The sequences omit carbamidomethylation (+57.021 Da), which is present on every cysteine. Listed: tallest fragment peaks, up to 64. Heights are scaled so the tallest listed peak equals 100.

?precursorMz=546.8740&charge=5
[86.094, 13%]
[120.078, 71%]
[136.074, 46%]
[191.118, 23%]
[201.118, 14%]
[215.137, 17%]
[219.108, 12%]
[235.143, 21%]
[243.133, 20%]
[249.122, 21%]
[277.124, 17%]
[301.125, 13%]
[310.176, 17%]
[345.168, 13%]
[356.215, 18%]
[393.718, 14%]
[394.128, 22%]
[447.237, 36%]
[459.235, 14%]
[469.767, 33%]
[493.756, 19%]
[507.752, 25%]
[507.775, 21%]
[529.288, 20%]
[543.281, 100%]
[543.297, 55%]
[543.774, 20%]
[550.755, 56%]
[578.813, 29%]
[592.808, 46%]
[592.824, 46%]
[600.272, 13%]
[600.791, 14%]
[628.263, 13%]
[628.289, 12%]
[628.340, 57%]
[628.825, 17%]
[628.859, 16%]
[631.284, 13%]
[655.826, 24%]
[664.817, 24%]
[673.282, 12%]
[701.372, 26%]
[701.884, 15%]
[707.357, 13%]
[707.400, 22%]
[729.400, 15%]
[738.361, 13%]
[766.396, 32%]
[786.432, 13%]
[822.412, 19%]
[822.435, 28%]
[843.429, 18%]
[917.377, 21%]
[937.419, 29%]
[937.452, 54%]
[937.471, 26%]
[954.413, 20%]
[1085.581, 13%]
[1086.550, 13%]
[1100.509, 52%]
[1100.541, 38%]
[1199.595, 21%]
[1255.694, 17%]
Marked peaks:
imm L/I: 86.094
imm F: 120.078
imm Y: 136.074
a2: 215.137
b2: 243.133
y2: 310.176
b3: 356.215
b7²⁺: 393.718
YDD internal: 394.128
y3: 447.237
b10²⁺: 543.281
y4-NH3: 543.297
y8²⁺: 550.755
b11²⁺: 592.808
b12²⁺: 628.340
y10²⁺: 664.817
y5: 707.400
b6: 729.400
b14²⁺: 766.396
b7: 786.432
y6: 822.412
y7: 937.452
y8: 1100.509
y9: 1199.595
Best hit: LELVHHGPMAVAFEVYDDFLHYK, 0.99
Modified residues: none | Formula: C129H184N30O34S | Intensity explained: 52% | Bond coverage: 15 of 22 | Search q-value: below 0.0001 | From protein: Dipeptidyl peptidase 1 (CTSC, P53634) | Position in protein: 362-384 | Organism: Homo sapiens | Measured neutral mass: 2729.334 Da | Residues the ladder does not order: L1-E2, V4-H6, P8-A10, F19-L20, Y22-K23

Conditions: The material is from Homo sapiens. Sample details: material: induced pluripotent stem cells; strain: 32R1-P32. Peptides were produced with trypsin as the protease. Source instrument: TripleTOF 5600.